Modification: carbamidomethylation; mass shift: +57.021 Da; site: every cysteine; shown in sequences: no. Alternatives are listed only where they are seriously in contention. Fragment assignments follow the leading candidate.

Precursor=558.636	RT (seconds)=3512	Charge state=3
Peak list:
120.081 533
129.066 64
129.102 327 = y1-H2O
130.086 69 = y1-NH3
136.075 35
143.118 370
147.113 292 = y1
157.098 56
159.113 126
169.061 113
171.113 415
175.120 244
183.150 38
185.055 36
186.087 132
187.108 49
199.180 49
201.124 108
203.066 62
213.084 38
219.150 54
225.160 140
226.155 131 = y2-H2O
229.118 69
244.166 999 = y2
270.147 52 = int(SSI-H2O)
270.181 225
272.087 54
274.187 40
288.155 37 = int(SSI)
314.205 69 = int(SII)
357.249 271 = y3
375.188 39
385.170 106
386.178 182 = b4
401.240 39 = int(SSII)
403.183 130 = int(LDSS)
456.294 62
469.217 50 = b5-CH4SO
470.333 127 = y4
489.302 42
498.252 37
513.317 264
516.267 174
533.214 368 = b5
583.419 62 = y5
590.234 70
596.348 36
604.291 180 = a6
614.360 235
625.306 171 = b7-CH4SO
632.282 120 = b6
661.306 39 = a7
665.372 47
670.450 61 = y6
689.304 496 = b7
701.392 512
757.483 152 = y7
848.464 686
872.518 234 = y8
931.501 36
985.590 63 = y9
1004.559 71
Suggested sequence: GRGDM[Oxidation]VGLDSSIILPK, 99%
Calculated monoisotopic mass: 1672.8818 Da
Explained intensity: 46%
Backbone bonds with an ion: 12 of 15
Order not fixed by the main ion series: G1-D4
Apparently also in the isolation window: LGVFSTGPAIR/2 at m/z 559.32, with 171.113: b2, 175.120: y1, 270.181: b3, 456.294: y4, 513.317: y5, 614.360: y6, 701.392: y7, 848.464: y8, 1004.559: y10

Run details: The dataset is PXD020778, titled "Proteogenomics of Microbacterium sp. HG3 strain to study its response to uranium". Species: Microbacterium sp. The sample: strain: HG3. The protease used was trypsin. MS/MS acquired on Q Exactive HF.